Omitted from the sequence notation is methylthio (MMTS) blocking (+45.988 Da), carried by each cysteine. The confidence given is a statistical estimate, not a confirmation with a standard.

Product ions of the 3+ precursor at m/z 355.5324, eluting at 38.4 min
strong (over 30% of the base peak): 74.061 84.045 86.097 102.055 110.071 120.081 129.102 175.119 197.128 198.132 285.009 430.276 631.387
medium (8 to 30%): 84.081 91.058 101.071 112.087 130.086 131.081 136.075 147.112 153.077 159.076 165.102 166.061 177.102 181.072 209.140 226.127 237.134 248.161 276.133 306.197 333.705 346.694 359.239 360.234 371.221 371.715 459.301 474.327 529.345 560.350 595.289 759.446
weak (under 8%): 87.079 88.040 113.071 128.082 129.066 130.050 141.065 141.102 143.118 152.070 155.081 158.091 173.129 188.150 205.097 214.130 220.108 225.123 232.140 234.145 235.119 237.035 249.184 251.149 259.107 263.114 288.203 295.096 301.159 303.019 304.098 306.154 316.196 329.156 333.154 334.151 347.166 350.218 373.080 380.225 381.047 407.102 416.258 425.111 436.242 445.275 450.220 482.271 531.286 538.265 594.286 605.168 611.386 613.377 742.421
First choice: TGFQATVGKR, confident
PTMs: none
Calculated mass: 1063.5774 Da
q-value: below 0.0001
From protein: Eukaryotic translation initiation factor 2 subunit beta (SUI3, P09064)
Location: 273-282
Protein's organism: Saccharomyces cerevisiae
Interpreted peaks: y1+ 175.12, y3+ 360.23, y4+ 459.30, y5+ 560.35, y6+ 631.39, y6++ 316.20, y7+ 759.45, y7++ 380.23, y9++ 482.27, b2+ 159.08, y1-NH3+ 158.09, y6-H2O+ 613.38, y7-NH3+ 742.42, y7-H2O++ 371.22, y7-NH3++ 371.72, b2-H2O+ 141.07, a1+ 74.06, a2+ 131.08, internal GFQ 333.15, Imm-Q-NH3 84.05, Imm-K-NH3 84.08, Imm-Q 101.07, Imm-R-NH3 112.09, Imm-F 120.08

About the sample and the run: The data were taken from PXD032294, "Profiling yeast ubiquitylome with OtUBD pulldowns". The sample under study is from Saccharomyces cerevisiae. The sample: material: whole cell lysate, affinity pulldown eluate; medium: YPD; time: mid-exponential phase. The enzyme used for digestion was trypsin. The instrument in this experiment was Q Exactive.